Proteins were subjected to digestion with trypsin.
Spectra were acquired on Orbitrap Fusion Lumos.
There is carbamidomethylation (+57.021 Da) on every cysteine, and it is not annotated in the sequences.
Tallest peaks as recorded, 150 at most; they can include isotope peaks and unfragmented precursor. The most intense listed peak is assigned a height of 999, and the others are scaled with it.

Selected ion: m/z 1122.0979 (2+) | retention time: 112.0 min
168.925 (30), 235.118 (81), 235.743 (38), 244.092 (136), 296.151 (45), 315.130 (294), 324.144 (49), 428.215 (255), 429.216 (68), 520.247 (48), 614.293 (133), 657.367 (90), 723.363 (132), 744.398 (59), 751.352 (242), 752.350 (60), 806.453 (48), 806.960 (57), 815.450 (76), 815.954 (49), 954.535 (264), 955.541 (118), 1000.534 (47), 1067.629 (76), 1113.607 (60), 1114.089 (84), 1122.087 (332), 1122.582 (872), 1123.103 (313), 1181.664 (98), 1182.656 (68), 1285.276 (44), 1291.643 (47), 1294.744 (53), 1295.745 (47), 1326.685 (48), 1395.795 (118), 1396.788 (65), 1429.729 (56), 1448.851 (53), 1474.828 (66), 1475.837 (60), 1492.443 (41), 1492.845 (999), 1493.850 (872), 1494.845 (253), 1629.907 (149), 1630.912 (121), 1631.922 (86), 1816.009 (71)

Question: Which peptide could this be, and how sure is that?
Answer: NEALWHPTLNLPLSPQGTVR
ID confidence: secure

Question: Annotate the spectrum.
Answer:
internal-HP: 235.12
b2+: 244.09
internal-WH-CO: 296.15
b3+: 315.13
internal-WH: 324.14
b4+: 428.22
b4+ isotope: 429.22
b5+: 614.29
y6+: 657.37
y7+: 744.40
b6+: 751.35
b6+ isotope: 752.35
y15-H2O++: 806.45
y15-H2O++ isotope: 806.96
y15++: 815.45
y15++ isotope: 815.95
y9+: 954.54
y9+ isotope: 955.54
y10+: 1067.63
y11+: 1181.66
y12+: 1294.74
y12+ isotope: 1295.75
y13+: 1395.80
y13+ isotope: 1396.79
y14-H2O+: 1474.83
y14-H2O+ isotope: 1475.84
y14+: 1492.85
y14+ isotope: 1493.85
y14+ 2nd isotope: 1494.85
y15+: 1629.91
y15+ isotope: 1630.91
y15+ 2nd isotope: 1631.92

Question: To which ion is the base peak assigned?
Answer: m/z 1492.845, ion y14+, the last 14 residues (PTLNLPLSPQGTVR), charge 1+.

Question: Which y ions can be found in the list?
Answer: y6, y7, y9, y10, y11, y12, y13, y14 and y15.

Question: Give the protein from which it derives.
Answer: Tapasin-related protein (TAPBPL, Q9BX59), residues 167 to 186.

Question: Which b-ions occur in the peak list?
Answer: b2, b3, b4, b5 and b6.